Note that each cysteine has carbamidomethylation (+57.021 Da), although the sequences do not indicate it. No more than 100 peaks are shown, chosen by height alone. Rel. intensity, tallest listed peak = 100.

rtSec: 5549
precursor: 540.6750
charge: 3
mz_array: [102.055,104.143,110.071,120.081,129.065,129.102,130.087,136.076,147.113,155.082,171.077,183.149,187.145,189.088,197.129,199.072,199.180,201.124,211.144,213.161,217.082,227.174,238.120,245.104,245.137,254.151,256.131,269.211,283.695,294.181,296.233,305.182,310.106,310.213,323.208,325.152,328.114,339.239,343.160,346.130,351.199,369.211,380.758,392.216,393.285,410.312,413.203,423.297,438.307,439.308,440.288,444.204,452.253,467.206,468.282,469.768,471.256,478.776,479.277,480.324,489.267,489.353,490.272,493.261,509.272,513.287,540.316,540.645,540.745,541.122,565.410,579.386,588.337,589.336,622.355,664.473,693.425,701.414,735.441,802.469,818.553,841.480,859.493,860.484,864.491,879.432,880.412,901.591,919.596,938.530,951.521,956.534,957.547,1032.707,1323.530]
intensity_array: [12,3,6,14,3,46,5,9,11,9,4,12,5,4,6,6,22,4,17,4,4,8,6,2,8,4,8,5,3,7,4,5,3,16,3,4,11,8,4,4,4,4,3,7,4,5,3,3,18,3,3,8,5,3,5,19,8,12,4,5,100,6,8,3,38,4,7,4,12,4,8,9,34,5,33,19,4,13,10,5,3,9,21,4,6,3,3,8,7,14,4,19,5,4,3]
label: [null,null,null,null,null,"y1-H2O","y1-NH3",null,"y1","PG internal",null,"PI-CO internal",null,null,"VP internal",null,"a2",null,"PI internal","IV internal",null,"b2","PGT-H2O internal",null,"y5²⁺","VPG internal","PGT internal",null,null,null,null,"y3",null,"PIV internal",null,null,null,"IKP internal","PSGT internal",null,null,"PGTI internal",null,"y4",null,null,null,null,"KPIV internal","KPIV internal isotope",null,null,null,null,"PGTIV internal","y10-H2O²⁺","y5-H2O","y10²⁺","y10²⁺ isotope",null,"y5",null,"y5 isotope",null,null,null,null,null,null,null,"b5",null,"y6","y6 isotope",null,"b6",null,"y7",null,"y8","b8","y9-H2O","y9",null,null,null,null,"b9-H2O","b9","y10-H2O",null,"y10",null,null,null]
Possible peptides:
* IIKPIVPGTIVPSGTK, probability 99%
Mods: none; Molecular formula: C76H134N18O20; Explained intensity: 62%; Taxon: Saccharomyces cerevisiae; Observed mass: 1619.003 Da; Termini: one end was not made by the enzyme

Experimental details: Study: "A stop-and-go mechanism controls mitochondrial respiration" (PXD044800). The sample derives from Saccharomyces cerevisiae. Recorded for this sample: material: mitochondria. The digest was prepared with trypsin. Mass spectrometer: Orbitrap Exploris 480.